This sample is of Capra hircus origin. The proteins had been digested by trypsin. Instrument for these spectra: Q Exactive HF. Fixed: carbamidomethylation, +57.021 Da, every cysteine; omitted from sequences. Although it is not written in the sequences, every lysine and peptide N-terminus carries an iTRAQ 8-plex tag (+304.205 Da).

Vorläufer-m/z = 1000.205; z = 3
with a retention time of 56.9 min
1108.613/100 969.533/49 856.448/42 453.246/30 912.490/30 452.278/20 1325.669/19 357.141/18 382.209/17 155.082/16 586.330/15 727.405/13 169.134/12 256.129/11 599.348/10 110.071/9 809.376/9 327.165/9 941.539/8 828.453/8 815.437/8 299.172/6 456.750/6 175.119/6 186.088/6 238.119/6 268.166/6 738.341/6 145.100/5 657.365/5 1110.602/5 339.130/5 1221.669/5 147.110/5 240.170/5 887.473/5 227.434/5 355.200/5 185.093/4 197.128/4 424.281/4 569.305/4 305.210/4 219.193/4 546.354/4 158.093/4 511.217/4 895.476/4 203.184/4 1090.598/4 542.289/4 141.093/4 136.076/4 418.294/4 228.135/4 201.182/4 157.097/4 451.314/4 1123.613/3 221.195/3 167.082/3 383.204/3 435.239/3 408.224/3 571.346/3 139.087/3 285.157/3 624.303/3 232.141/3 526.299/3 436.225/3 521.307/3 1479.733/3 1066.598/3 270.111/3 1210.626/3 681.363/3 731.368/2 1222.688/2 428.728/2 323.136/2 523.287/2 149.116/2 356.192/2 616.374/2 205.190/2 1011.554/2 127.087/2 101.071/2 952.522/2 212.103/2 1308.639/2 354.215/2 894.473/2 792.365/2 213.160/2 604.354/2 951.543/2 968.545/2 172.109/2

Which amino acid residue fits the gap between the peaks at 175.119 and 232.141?
Spacing 57.022 -> glycine (G), residue mass 57.021.

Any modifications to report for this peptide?
Negative.

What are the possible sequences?
* FFQELPGSDPGLNAIPVPSAAPSAVGR, probability 99%

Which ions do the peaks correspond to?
[(175.119, "y1"), (232.141, "y2"), (586.330, "y6"), (657.365, "y7"), (815.437, "y9"), (408.224, "y9(2+)"), (912.490, "y10"), (456.750, "y10(2+)"), (1011.554, "y11"), (1108.613, "y12"), (452.278, "b1"), (599.348, "b2"), (727.405, "b3"), (856.448, "b4"), (969.533, "b5"), (1066.598, "b6"), (1123.613, "b7"), (1210.626, "b8"), (1325.669, "b9"), (1479.733, "b11"), (158.093, "y1-NH3"), (569.305, "y6-NH3"), (285.157, "y6-NH3(2+)"), (356.192, "y8-NH3(2+)"), (894.473, "y10-H2O"), (895.476, "y10-NH3"), (1090.598, "y12-H2O"), (828.453, "y18-H2O(2+)"), (952.522, "b5-NH3"), (1308.639, "b9-NH3"), (424.281, "a1"), (571.346, "a2"), (941.539, "a5"), (127.087, "int. PG-CO"), (155.082, "int. PG"), (157.097, "int. VG"), (167.082, "int. PS-H2O"), (169.134, "int. PV-CO"), (185.093, "int. PS"), (186.088, "int. NA"), (197.128, "int. PV"), (228.135, "int. LN"), (238.119, "int. PSA-H2O"), (256.129, "int. PSA"), (268.166, "int. LPG"), (270.111, "int. DPG"), (299.172, "int. LNA"), (327.165, "int. PSAA"), (355.200, "int. LPGS"), (357.141, "int. PGSD"), (382.209, "int. PGLN"), (453.246, "int. PGLNA"), (511.217, "int. PGSDPG"), (523.287, "int. PVPSAA"), (101.071, "immonium Q"), (305.210, "intact tag")]

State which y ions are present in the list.
y1, y2, y6, y7, y9, y10, y11 and y12.